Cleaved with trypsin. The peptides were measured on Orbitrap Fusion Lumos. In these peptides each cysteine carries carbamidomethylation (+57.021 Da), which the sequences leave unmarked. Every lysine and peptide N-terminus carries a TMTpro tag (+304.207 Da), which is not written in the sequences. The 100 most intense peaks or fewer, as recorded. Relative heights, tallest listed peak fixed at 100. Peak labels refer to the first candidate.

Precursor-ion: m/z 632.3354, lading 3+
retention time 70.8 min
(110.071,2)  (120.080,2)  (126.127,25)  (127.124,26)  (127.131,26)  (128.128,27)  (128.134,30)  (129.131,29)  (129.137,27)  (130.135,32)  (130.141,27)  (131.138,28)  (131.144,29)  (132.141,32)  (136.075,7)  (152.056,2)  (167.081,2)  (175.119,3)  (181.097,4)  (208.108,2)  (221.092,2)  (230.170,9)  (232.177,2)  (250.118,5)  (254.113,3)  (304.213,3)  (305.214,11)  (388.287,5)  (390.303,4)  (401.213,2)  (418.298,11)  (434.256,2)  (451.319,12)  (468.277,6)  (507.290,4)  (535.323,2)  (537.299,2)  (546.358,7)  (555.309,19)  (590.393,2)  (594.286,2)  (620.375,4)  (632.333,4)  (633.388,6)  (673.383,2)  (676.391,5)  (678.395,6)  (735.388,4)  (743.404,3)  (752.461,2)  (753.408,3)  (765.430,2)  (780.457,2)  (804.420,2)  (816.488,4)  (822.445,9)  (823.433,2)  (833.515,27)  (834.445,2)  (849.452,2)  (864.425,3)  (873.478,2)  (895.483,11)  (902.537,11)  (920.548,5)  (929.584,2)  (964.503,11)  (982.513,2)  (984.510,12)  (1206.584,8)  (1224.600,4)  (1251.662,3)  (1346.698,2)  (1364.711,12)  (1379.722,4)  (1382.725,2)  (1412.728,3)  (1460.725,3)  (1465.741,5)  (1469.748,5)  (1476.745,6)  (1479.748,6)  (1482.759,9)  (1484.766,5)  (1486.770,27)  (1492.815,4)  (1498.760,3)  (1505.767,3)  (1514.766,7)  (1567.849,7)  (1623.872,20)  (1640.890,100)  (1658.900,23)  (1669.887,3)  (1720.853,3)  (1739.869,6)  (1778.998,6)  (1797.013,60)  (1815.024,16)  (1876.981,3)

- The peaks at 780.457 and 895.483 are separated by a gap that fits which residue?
  Observed difference: 115.026. Matching residue: aspartate (D). Residue mass: 115.027.

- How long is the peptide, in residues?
  Residues: 10.

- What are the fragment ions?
  451.32 [y_1] | 304.21 [y_2²⁺] | 833.52 [y_4] | 418.30 [b_1] | 546.36 [b_2] | 780.46 [b_4] | 895.48 [b_5] | 590.39 [y_2-NH3] | 816.49 [y_4-NH3] | 902.54 [y_5-H3PO4] | 1251.66 [y_8-H3PO4] | 1379.72 [y_9-H3PO4] | 964.50 [b_6-H3PO4] | 1346.70 [b_9-H3PO4] | 390.30 [a_1] | 752.46 [a_4] | 632.33 [prec³⁺] | 120.08 [immonium F] | 305.21 [tag ion] | 126.13 [tag reporter] | 127.12 [tag reporter] | 127.13 [tag reporter] | 128.13 [tag reporter] | 128.13 [tag reporter] | 129.13 [tag reporter] | 129.14 [tag reporter] | 130.14 [tag reporter] | 130.14 [tag reporter] | 131.14 [tag reporter] | 131.14 [tag reporter] | 132.14 [tag reporter]

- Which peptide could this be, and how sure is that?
  LQSFDS[Phospho]PERK [high, 99%]

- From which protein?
  RNA binding motif protein 6 (Rbm6, S4R1W5), residues 1015 to 1024.

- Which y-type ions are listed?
  y1, y2 and y4.

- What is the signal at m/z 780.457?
  m/z 780.457 = b_4; the first 4 residues (LQSF), charge 1+.